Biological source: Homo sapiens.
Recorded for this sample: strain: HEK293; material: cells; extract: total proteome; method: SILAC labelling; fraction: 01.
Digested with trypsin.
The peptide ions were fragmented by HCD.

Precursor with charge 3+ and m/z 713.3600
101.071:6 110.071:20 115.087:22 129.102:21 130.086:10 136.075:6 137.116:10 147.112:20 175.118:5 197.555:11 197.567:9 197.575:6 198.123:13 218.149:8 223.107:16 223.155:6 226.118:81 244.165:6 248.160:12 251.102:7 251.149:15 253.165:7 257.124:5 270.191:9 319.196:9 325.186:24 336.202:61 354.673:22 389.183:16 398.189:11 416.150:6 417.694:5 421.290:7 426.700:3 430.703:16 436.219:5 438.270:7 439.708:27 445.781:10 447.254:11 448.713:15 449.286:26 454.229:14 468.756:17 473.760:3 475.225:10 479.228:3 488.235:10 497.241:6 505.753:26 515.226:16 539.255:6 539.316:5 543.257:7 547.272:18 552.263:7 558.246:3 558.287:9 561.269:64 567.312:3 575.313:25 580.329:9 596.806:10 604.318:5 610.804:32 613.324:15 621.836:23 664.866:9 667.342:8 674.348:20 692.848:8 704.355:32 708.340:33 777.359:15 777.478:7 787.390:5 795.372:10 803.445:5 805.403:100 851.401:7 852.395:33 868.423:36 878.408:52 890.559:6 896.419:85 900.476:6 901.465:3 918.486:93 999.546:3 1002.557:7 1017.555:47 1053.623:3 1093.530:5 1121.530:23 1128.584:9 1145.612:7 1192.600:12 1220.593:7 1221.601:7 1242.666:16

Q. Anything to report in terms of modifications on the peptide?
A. No, nothing to report.

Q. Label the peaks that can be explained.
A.
ion	m/z
y1 +K	147.112
y2 +T	248.160
y3 +A	319.196
y4 +Q	447.254
y5 +Q	575.313
y6 +E	704.355
y7 +T	805.403
y8 +L	918.486
y9 +V	1017.555
y10 +Q	1145.612
y11 +P	1242.666
y11 2+	621.836
b2 +LR	270.191
b6	708.340
b6 2+	354.673
b7 +S	795.372
b7 2+	398.189
b8 +T	896.419
b8 2+	448.713
b9 2+ +P	497.241
b10 +Q	1121.530
b10 2+	561.269
b11 +V	1220.593
b11 2+	610.804
b12 2+ +L	667.342
y1-H2O	129.102
y1-NH3	130.086
y5-NH3	558.287
y7-H2O	787.390
y8-H2O	900.476
y8-NH3	901.465
y9-H2O	999.546
y10-NH3	1128.584
y11-NH3 2+	613.324
b2-NH3	253.165
b7-H2O	777.359
b7-H2O 2+	389.183
b8-H2O	878.408
b8-H2O 2+	439.708
b9-H2O 2+	488.235
b10-H2O 2+	552.263
a8	868.423
a10	1093.530
a11	1192.600
int PQ-CO	198.123
int PQ	226.118
int QQ	257.124
int PQV	325.186
int PQVL	438.270
int PQVLT	539.316
immonium Q	101.071
immonium H	110.071
b11 iso1	1221.601

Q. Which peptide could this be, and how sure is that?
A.
1) LRHGEDSTPQVLTEQQATK: 0.90

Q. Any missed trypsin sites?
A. 1: after R2.

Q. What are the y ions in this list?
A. y1, y2, y3, y4, y5, y6, y7, y8, y9, y10 and y11.

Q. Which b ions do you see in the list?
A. b2, b6, b7, b8, b9, b10, b11 and b12.

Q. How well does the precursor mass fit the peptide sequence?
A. Theoretical m/z 713.3661; mass error -8.5 ppm.